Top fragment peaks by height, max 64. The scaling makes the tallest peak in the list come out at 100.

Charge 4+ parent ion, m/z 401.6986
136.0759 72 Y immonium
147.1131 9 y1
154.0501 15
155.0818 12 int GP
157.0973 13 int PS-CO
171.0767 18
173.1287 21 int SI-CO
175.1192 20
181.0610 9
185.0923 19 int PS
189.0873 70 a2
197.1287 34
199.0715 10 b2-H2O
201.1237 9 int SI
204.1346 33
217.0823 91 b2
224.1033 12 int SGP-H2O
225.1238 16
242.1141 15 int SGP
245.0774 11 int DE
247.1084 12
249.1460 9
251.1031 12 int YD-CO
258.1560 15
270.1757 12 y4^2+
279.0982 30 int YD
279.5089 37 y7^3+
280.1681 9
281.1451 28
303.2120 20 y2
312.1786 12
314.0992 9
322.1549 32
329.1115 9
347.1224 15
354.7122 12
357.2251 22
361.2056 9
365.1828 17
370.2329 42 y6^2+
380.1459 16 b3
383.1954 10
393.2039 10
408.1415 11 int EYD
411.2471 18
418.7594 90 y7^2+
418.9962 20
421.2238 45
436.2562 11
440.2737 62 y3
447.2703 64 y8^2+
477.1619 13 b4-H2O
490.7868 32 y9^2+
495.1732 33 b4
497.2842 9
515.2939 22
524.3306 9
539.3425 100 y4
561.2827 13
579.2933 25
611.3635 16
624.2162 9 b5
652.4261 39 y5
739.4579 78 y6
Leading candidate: SEYDESGPSIVHRK, 0.99
PTMs: none | Molecular formula: C68H106N20O25 | Error: +0.9 ppm | Matched intensity: 65% | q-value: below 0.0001 | Species: Arabidopsis thaliana | Precursor neutral mass: 1602.765 Da | Order taken from the database: S1-E2

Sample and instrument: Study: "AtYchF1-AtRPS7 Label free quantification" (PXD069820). Organism(s): Arabidopsis thaliana. Sample conditions: material: whole seedlings; time: 11 days old. The peptides come from proteins digested with trypsin. Spectra from Orbitrap Fusion Lumos, fragmentation method HCD.